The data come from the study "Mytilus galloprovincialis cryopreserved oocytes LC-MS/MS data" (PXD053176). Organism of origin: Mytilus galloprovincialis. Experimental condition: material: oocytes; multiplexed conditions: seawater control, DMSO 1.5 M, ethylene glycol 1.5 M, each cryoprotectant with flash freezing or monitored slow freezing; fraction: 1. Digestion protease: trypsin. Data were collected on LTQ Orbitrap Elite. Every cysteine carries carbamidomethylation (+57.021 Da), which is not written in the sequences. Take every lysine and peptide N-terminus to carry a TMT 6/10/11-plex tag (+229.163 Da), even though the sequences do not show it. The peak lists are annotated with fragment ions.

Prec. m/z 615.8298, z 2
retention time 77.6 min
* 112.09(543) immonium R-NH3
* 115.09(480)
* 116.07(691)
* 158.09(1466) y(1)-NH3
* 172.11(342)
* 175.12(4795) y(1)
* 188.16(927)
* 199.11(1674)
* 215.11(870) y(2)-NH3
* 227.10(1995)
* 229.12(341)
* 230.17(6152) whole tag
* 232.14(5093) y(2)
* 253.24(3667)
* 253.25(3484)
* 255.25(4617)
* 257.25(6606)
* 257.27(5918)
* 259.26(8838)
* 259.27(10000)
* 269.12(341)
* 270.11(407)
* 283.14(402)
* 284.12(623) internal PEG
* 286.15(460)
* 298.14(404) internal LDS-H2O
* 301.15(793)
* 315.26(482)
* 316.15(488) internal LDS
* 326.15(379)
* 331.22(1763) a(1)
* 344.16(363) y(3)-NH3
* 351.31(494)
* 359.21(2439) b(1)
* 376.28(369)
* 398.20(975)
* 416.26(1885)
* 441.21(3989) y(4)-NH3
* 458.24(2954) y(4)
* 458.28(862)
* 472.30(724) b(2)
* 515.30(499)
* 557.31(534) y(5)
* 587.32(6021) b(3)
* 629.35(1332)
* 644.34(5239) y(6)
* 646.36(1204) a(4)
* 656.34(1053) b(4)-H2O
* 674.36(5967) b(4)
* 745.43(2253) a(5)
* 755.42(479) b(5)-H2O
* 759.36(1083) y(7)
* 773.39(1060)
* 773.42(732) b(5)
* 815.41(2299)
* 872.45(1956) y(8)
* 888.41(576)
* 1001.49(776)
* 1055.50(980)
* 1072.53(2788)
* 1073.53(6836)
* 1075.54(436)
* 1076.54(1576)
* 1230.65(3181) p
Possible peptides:
#1 ELDSVPEGR: 99%
Modifications: only the fixed ones; Formula: C49[13C]4H88N13[15N]O19; Calculated monoisotopic mass: 1229.6455 Da; Error: -0.3 ppm; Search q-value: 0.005; Organism: Mytilus galloprovincialis; Order not shown by the fragments: P6-E7